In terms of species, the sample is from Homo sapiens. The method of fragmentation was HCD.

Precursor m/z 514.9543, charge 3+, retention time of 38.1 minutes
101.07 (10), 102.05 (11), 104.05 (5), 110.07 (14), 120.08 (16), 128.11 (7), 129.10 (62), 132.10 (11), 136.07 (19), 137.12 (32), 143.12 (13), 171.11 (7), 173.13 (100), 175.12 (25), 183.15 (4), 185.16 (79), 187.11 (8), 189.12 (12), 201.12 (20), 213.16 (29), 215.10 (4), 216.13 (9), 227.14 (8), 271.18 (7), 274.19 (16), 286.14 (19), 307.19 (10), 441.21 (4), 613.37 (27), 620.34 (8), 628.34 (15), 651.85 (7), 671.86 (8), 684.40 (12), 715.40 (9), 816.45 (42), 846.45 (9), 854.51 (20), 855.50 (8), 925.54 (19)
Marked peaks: 175.12 (y1 +R) | 274.19 (y2 +V) | 613.37 (y5 +PLE) | 307.19 (y5++) | 684.40 (y6 +A) | 854.51 (y8 +GL) | 925.54 (y9 +A) | 671.86 (y13++) | 201.12 (b2 +TV) | 173.13 (a2) | 102.05 (E immonium)
Proposed sequence: TVDSSKAGLAPLEVR
How sure: secure
Other candidates: n/a
Modified residues: none
Elemental formula: C66H115N19O23
Calculated mass: 1541.8413 Da
Precursor error: -0.2 ppm
Bond coverage: 7 of 14
Species: Homo sapiens
Observed mass: 1541.841 Da
Order not shown by the fragments: T1-V2, D3-K6, G8-L9, P11-E13